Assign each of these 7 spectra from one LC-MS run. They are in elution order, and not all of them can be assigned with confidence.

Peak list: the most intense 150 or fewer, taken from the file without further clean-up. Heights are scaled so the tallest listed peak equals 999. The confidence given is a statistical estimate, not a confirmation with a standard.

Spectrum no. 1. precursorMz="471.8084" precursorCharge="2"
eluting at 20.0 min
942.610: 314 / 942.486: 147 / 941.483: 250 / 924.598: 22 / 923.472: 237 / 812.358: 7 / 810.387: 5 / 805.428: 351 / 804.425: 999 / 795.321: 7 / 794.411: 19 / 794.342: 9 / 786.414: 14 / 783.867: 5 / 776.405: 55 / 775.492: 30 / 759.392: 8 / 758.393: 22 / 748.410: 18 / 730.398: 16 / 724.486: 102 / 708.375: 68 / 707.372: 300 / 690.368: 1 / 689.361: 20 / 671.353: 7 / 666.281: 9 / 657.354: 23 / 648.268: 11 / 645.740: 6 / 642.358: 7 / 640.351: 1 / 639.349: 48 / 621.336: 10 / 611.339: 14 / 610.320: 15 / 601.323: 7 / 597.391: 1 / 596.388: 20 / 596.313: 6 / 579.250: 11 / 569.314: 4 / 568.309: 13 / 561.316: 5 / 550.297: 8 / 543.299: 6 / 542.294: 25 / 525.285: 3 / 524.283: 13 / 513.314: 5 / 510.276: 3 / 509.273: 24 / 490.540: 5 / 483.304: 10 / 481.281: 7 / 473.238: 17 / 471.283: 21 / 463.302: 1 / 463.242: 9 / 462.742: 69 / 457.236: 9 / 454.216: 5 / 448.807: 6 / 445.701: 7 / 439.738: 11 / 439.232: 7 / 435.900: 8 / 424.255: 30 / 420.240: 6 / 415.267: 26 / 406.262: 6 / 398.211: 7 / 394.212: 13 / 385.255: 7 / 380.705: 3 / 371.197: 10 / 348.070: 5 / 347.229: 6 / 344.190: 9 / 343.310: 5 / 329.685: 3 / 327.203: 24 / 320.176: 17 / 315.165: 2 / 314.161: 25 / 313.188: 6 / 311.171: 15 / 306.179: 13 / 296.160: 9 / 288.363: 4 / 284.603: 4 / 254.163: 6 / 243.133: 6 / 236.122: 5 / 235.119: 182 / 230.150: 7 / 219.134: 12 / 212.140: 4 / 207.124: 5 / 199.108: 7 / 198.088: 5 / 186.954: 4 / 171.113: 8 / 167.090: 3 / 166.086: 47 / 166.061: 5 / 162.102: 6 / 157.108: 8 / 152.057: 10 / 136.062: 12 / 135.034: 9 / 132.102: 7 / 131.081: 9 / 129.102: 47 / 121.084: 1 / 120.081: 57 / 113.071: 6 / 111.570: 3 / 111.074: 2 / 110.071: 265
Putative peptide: RPTKLKSL - 0.35; RVQVLKTV - 0.05; LVNRKITV - 0.05
More than one sequence is compatible with the scan.
Explained peaks for the leading candidate: y_1 132.102; y_2 219.134; b_2 254.163; y_3 347.229; b_7++ 406.262; precursor-NH3++ 463.302; b_4 483.304; b_5 596.388; b_5 M+1 597.391; b_6 724.486; precursor 942.610
Probably co-isolated: HPPTKGSAF/2 at m/z 471.25, with y_1 166.086; b_2 235.119; y_5 509.273; b_5 561.316; y_6 610.320; y_7 707.372; b_8 776.405; y_8 804.425

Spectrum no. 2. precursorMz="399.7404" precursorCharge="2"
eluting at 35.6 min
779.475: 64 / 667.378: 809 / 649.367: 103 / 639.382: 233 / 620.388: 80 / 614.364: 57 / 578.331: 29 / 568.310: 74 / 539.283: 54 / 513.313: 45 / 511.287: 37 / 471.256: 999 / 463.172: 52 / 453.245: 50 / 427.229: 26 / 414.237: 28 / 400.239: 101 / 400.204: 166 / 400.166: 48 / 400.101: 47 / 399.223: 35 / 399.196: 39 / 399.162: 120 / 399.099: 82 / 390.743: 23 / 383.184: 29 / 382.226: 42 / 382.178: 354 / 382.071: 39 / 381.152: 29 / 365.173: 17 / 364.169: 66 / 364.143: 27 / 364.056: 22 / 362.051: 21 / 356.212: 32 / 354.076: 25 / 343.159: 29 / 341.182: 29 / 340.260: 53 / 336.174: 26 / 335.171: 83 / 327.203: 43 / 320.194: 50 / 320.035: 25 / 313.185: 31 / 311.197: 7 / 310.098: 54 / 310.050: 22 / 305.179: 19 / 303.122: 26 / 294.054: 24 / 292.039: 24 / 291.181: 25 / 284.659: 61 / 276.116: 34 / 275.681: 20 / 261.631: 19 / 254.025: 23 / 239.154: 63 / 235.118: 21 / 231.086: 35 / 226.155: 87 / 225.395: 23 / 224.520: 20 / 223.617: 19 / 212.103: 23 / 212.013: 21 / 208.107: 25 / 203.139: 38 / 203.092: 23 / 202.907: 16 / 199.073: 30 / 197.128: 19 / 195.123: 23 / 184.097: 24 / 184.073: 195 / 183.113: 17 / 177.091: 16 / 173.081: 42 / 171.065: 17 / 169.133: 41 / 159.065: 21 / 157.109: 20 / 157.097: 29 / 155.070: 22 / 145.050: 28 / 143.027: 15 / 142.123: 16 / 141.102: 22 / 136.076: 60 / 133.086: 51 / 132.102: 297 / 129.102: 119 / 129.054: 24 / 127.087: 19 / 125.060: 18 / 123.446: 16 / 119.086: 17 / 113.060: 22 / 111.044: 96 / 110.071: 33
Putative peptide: KPTSGPVL - 0.90
Explained peaks: y_1 132.102; int PV-CO 169.133; int PV 197.128; b_2 226.155; b_6++ 284.659; b_3 327.203; int SGPV 341.182; int PTSG 343.159; b_4 414.237; b_5-H2O 453.245; b_5 471.256; int PTSGPV 539.283; b_6 568.310; a_7 639.382; b_7-H2O 649.367; b_7 667.378

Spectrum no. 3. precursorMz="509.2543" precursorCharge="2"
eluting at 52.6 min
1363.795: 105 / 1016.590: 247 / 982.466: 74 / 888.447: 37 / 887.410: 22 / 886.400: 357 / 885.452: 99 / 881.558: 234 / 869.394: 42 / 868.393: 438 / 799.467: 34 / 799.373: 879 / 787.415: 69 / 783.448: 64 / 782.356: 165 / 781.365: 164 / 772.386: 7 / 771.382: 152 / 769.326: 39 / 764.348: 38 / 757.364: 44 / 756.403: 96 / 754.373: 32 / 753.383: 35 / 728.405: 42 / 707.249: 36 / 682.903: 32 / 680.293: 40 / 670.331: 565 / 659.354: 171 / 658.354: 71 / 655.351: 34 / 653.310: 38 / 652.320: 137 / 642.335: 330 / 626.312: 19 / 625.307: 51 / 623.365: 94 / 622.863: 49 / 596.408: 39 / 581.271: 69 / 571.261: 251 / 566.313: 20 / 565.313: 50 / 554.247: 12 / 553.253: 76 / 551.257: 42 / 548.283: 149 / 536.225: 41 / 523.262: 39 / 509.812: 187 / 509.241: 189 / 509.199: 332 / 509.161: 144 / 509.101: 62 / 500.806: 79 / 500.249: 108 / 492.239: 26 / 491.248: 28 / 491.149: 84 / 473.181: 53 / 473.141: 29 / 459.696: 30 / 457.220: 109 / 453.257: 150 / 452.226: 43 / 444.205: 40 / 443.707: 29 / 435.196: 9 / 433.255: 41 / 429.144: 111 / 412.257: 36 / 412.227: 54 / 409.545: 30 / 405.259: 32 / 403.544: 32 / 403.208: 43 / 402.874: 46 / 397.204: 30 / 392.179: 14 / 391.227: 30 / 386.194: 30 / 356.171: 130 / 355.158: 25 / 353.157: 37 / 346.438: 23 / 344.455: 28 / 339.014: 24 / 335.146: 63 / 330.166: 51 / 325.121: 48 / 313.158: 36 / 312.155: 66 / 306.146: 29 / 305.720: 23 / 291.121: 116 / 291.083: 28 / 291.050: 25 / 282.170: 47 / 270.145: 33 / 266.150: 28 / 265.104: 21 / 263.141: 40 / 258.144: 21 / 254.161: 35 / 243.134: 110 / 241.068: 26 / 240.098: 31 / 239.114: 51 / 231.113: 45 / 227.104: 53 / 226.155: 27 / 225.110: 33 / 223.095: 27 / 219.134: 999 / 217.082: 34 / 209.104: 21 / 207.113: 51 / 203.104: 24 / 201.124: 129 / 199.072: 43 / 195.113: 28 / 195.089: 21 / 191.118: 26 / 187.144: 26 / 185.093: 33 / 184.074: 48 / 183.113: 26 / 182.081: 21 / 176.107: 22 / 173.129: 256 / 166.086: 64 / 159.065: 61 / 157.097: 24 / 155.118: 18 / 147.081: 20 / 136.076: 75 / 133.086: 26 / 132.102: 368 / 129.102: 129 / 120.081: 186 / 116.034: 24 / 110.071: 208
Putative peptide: FAHTNVESL - 0.95
Explained peaks: immonium H 110.071; immonium F 120.081; y_1 132.102; a_2 191.118; int ES-H2O 199.072; y_2-H2O 201.124; int AH 209.104; int ES 217.082; y_2 219.134; int HT 239.114; y_3-H2O 330.166; int HTN-H2O 335.146; int HTN 353.157; b_3 356.171; b_8-NH3++ 435.196; b_8++ 443.707; int HTNV 452.226; b_4 457.220; precursor-H2O++ 500.249; b_5-H2O 553.253; b_5 571.261; a_6 642.335; b_6-H2O 652.320; b_6-NH3 653.310; b_6 670.331; a_7 771.382; a_7 M+1 772.386; b_7-H2O 781.365; b_7 799.373; b_8-H2O 868.393; b_8-H2O M+1 869.394; b_8 886.400; b_8 M+1 887.410

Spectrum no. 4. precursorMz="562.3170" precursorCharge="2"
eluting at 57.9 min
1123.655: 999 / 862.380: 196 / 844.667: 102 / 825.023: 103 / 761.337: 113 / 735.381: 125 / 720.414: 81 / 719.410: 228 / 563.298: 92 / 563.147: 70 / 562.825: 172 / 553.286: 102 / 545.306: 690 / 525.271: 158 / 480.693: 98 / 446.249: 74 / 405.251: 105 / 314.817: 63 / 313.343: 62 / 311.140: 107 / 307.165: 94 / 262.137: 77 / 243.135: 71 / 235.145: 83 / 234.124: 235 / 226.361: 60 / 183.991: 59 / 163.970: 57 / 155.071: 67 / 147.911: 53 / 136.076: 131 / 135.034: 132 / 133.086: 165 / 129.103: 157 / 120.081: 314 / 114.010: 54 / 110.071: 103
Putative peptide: no reliable match

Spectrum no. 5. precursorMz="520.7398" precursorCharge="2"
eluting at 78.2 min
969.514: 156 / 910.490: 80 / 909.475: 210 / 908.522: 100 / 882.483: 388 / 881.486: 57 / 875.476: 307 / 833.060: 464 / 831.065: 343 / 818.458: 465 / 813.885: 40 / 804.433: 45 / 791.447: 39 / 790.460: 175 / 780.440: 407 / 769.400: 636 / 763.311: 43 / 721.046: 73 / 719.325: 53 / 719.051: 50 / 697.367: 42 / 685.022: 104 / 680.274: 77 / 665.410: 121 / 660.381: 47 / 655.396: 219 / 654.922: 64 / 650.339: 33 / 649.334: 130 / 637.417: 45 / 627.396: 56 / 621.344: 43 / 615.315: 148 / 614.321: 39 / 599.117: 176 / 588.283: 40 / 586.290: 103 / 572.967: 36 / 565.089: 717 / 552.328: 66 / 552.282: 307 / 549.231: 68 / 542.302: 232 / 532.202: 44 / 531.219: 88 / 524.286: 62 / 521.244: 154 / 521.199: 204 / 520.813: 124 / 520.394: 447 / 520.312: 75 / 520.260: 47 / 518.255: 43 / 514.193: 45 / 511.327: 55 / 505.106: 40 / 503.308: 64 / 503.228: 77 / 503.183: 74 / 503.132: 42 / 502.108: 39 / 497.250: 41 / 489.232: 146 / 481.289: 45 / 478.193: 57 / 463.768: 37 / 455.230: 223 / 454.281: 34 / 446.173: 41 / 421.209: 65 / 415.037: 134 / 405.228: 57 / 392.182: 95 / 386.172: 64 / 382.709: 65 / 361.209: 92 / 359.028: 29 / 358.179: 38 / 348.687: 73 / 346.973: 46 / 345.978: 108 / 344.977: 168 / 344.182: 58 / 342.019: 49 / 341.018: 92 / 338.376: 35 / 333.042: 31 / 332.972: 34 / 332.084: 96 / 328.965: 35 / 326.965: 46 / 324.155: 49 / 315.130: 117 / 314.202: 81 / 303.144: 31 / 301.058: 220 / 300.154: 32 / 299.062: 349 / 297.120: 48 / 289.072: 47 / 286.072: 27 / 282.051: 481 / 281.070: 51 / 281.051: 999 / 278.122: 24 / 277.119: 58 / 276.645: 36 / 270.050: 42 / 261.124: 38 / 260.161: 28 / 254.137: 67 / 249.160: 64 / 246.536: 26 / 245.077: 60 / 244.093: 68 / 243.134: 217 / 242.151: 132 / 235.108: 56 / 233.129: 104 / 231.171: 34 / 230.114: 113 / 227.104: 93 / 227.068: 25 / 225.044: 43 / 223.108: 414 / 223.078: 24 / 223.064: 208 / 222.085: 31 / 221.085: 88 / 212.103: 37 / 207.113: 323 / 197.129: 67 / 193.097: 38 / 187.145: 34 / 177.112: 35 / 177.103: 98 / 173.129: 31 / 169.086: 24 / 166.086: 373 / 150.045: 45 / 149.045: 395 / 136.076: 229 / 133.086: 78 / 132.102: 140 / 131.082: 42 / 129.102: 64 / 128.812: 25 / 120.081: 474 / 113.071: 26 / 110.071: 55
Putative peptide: SFNEAMTQI - 0.85
Explained peaks: immonium F 120.081; y_1 132.102; a_2 207.113; b_2 235.108; y_2-H2O 242.151; y_2-NH3 243.134; y_2 260.161; y_3-NH3 344.182; y_3 361.209; b_4 478.193; b_5-H2O 531.219; b_5-NH3 532.202; b_5 549.231; b_6 680.274; b_7-H2O 763.311
Probably co-isolated: PYPPPPPEF/2 at m/z 520.76, with y_1 166.086; b_2 261.124; b_3 358.179; y_3 392.182; b_4 455.230; y_4 489.232; b_5 552.282; y_5 586.290; b_6 649.334

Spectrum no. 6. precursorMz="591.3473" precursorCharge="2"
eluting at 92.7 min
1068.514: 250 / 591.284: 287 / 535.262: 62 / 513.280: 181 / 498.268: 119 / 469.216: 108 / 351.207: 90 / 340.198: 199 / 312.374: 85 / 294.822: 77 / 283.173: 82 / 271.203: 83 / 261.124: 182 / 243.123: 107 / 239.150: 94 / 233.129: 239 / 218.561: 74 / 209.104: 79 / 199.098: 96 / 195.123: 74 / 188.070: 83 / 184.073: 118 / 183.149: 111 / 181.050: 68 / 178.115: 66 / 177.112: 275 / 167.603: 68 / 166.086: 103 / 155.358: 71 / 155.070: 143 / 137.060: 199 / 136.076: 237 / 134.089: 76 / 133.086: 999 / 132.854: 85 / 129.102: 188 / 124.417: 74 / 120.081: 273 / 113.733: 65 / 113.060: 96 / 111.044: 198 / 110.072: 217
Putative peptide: not identified

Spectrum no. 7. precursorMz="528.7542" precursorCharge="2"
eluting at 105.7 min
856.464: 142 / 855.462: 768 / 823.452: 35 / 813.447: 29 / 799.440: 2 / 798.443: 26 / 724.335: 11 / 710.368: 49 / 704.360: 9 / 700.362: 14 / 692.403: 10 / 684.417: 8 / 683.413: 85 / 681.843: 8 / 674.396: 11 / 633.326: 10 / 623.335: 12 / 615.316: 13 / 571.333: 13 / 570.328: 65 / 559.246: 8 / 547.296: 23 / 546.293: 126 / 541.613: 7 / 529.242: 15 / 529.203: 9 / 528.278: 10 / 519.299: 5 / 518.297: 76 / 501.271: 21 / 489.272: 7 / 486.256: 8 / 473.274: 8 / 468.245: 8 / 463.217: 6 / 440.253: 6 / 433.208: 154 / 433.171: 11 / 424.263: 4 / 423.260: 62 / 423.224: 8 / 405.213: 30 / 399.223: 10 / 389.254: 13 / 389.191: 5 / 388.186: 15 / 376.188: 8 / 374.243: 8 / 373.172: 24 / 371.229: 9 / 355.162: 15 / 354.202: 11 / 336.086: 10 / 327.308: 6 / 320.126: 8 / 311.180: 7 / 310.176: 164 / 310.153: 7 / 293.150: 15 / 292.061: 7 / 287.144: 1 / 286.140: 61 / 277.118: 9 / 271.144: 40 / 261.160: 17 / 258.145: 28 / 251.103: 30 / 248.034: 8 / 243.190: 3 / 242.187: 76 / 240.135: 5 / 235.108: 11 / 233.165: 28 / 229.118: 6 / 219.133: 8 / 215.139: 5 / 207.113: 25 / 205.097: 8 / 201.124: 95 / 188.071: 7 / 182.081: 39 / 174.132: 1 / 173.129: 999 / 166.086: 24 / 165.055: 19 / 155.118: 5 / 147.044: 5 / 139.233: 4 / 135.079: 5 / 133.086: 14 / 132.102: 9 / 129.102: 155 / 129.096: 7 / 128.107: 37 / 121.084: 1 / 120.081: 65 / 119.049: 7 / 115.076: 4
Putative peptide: KEIFGENGY - 0.65
Explained peaks: immonium F 120.081; immonium F M+1 121.084; y_1 182.081; b_2-H2O 240.135; b_2 258.145; b_3-NH3 354.202; b_3 371.229; b_4-NH3 501.271; b_4 518.297; b_4 M+1 519.299; b_6 704.360
Probably co-isolated: SIGDIFLKY/2 at m/z 528.29, with b_2 201.124; y_2 310.176; b_4 373.172; y_3 423.260; b_5 486.256; y_4 570.328; b_6 633.326; y_5 683.413; y_6 798.443; y_7 855.462

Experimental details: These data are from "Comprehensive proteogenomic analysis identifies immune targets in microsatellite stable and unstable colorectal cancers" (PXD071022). Material from Homo sapiens was analysed. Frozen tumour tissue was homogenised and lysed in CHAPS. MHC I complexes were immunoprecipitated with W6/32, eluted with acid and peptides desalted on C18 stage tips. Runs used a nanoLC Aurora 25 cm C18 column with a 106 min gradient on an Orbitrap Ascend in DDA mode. Experimental condition: material: primary tumor tissue (colon); clinical group: mucinous adenocarcinoma; extract: HLA class I peptides (W6/32 immunoprecipitation). No digest: the peptides were measured without adding a protease. Acquisition was done on Orbitrap Ascend.